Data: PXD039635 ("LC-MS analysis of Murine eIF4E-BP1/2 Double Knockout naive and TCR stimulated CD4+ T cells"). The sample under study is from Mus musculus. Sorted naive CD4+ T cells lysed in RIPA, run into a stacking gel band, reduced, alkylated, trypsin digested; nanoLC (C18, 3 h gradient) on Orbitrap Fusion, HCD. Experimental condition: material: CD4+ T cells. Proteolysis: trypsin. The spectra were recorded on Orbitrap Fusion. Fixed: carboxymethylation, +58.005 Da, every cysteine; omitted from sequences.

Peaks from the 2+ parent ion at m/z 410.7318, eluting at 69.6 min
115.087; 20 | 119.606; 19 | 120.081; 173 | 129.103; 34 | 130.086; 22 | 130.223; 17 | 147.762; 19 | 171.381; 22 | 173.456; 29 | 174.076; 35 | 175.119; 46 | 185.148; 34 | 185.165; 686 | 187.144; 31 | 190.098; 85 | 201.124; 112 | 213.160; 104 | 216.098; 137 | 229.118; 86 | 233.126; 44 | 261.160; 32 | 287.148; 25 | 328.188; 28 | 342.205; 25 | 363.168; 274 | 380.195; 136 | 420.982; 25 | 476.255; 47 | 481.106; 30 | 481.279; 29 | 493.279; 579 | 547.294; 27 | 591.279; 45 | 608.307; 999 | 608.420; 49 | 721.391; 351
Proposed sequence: VLDFQAK
How sure: 95%
Other contenders: none close
Modified residues: none | Molecular formula: C38H61N9O11 | Theoretical neutral mass: 819.4491 Da | Precursor error: -0.0 ppm | Backbone bonds with an ion: 3 of 6 | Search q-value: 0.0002 | Protein: BPI fold-containing family A member 2 (Bpifa2, P07743) | Position in protein: 96-102 | Stretches of unproven order: F4-K7
Labelled peaks: 120.08 (imm. F); 129.10 (y1-H2O); 130.09 (y1-NH3); 185.17 (a2); 201.12 (y2-NH3); 213.16 (b2); 229.12 (int. LD); 328.19 (b3); 476.26 (y4-NH3); 493.28 (y4); 591.28 (y5-NH3); 608.31 (y5); 721.39 (y6)